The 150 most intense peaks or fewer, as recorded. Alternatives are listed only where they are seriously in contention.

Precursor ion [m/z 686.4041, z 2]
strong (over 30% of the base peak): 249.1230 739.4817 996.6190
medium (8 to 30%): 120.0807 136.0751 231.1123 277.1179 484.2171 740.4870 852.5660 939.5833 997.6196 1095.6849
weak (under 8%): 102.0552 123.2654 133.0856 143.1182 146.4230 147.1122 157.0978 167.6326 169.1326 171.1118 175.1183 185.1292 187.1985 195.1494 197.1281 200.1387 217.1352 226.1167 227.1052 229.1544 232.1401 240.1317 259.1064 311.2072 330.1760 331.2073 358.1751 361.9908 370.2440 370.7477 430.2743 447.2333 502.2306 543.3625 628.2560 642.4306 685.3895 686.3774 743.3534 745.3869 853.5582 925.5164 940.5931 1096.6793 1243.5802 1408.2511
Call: EFVGSLPVIVVGR
ID confidence: 0.99
Alternatives: none found
PTMs: none
Chemical formula: C64H106N16O17
Calculated mass: 1370.7922 Da
Intensity explained: 76%
Neutral mass: 1370.794 Da
Stretches of unproven order: E1-F2, G4-S5
Peak identities: 102.0552 is a(1), 120.0807 is immonium F, 157.0978 is int(VG), 169.1326 is int(PV-28), 175.1183 is y(1), 197.1281 is int(PV), 232.1401 is y(2), 249.1230 is a(2), 259.1064 is b(2)-18, 277.1179 is b(2), 331.2073 is y(3), 358.1751 is b(3)-18, 370.2440 is y(7)^2, 370.7477 is y(7)^2 iso1, 430.2743 is y(4), 502.2306 is b(5)-18, 543.3625 is y(5), 642.4306 is y(6), 739.4817 is y(7), 740.4870 is y(7) iso1, 852.5660 is y(8), 996.6190 is y(10), 997.6196 is y(10) iso1, 1095.6849 is y(11), 1096.6793 is y(11) iso1

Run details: Biological source: Homo sapiens. Sample details: material: colorectal tissue, microdissected cells (FFPE); clinical group: normal mucosa. The fragments were produced by HCD.